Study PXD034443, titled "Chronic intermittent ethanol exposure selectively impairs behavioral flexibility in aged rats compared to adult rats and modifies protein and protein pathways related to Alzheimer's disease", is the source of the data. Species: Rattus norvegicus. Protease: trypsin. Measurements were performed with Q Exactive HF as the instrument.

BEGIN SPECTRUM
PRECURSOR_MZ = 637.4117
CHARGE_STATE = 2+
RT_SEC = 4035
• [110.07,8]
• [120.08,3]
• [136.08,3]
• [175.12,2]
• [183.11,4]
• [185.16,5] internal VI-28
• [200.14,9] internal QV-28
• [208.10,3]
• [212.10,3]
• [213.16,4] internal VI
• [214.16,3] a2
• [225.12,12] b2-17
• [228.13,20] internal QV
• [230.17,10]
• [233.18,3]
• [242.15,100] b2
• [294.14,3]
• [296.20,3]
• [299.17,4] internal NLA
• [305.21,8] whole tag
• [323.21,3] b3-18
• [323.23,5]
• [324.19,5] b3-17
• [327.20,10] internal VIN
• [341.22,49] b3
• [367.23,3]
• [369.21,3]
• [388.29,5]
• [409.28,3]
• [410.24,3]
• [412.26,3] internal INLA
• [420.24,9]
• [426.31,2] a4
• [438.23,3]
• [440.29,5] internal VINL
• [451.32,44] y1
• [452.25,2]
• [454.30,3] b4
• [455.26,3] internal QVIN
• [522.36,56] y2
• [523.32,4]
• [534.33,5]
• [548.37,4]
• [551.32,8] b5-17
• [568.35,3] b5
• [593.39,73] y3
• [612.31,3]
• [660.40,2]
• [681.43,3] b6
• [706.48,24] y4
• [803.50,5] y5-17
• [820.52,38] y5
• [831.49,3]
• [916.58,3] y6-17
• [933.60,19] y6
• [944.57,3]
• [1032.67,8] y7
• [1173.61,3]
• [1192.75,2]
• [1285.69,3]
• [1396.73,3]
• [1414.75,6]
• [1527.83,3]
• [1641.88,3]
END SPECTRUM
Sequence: LQVINLAAK[TMTpro]
ID confidence: 0.99
Molecular formula: C52[13C]7H105N13[15N]2O15; Mass error: -0.1 ppm; Intensity explained: 81%; Bonds covered: 7 of 8; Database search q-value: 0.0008; Protein: AP-3 complex subunit beta (Ap3b2, A0ABK0LE23); Position in protein: 582-590; Neutral mass: 1272.809 Da; Stretches of unproven order: L1-Q2